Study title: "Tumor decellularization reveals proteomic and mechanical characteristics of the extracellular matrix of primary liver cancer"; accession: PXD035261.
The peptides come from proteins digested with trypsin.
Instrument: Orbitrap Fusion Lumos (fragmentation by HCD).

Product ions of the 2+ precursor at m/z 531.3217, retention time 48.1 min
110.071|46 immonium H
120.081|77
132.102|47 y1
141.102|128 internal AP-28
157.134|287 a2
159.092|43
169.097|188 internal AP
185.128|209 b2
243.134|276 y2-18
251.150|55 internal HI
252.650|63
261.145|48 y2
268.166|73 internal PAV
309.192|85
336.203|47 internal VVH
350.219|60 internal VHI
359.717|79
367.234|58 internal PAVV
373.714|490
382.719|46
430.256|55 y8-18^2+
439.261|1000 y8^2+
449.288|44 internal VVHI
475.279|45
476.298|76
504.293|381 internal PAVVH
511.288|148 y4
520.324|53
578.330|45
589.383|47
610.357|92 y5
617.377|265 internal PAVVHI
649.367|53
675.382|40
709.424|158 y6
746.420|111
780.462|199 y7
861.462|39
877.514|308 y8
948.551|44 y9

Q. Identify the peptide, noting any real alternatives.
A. IAPAVVHIEL
Conf.: very high, 99%

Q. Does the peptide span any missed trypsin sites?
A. Count: 0.

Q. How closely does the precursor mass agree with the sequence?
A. The m/z calculates to 531.3213, so the error is +0.7 ppm.

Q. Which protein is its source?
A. Serine protease HTRA3 (HTRA3, P83110), residues 150 to 159; the same sequence is also encoded elsewhere (other genes: 1).